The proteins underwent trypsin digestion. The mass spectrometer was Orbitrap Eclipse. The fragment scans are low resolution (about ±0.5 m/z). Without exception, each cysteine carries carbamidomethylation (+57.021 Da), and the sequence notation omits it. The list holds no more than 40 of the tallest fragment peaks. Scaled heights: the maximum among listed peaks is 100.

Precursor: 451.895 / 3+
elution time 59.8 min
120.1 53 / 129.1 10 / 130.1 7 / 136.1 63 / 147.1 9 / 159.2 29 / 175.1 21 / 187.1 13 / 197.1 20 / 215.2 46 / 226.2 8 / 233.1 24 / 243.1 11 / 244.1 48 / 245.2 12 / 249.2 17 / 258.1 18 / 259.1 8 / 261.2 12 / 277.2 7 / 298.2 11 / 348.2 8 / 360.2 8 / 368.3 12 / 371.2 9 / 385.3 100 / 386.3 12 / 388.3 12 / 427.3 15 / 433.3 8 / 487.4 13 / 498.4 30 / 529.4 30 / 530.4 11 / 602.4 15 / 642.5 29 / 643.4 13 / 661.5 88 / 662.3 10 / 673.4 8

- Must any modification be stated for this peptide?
  No modification to report.

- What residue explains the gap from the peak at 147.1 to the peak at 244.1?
  The step is 97.0; proline (P) has residue mass 97.1 and matches it.

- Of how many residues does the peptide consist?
  Peptide length = 13 residues.

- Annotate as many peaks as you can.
  y(1) +K at 147.1 | y(2) +P at 244.1 | y(5) +GAD at 487.4 | y(6) +D at 602.4 | y(7) +A at 673.4 | b(2) +SV at 187.1 | b(3) +A at 258.1 | b(4) +L at 371.2 | b(10)++ at 498.4 | y(1)-H2O at 129.1 | y(2)-H2O at 226.2 | a(2) at 159.2 | immonium F at 120.1 | immonium Y at 136.1

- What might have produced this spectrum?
  - SVALYFADGADPK: 99%

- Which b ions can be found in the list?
  b2, b3, b4 and b10.